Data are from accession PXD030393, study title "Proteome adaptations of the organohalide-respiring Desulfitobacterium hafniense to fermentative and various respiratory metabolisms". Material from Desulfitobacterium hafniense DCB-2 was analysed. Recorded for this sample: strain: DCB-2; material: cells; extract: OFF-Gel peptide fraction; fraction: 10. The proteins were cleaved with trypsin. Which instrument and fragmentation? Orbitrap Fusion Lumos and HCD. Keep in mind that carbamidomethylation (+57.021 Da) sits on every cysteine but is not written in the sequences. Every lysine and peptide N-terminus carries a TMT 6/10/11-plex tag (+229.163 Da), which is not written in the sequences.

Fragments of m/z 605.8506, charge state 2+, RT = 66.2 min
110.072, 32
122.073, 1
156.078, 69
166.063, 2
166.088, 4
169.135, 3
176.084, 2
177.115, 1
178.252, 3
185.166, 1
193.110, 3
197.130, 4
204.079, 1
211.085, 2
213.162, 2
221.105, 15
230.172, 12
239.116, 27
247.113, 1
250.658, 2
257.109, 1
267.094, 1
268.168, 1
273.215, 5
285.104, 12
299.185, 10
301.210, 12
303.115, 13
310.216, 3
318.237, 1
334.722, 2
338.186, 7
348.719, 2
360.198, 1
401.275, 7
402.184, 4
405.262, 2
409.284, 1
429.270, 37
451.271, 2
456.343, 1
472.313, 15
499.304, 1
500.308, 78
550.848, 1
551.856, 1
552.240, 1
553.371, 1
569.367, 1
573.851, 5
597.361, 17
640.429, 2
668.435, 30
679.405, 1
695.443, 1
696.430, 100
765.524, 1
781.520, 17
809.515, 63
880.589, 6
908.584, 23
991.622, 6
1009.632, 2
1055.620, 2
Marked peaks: y1+ +H = 156.078, y2+ +M(+15.99) = 303.115, y3+ +V = 402.184, b1+ +A = 301.210, b2+ +Q = 429.270, b3+ +A = 500.308, b4+ +P = 597.361, b5+ +V = 696.430, b6+ +I = 809.515, b7+ +V = 908.584, b8+ +M(+15.99) = 1055.620, y2-CH4SO+ = 239.116, y2-H2O+ = 285.104, y3-CH4SO+ = 338.186, y4-CH4SO+ = 451.271, b5-NH3+ = 679.405, b8-CH4SO+ = 991.622, a1+ = 273.215, a2+ = 401.275, a3+ = 472.313, a4+ = 569.367, a5+ = 668.435, a6+ = 781.520, a7+ = 880.589, p-CH4SO++ = 573.851, int. PV-CO = 169.135, int. VI-CO = 185.166, int. PV = 197.130, int. VI = 213.162, int. VM(+15.99) = 247.113, int. APV = 268.168, int. PVI = 310.216, int. IVM(+15.99) = 360.198, int. PVIV = 409.284, Imm-H = 110.072, whole tag = 230.172
Hits: {"AQAPVIVM(+15.99)H": "99%"}
Modified residues: oxidation on M8
Elemental formula: C51[13C]4H92N13[15N]O14S
Monoisotopic mass: 1209.6743 Da
Error: +10.2 ppm
Explained intensity: 90%
From protein: Dihydropteroate synthase (Dhaf_0151, B8FZD6)
Taxon: Desulfitobacterium hafniense
Neutral mass: 1209.687 Da
Order not shown by the fragments: none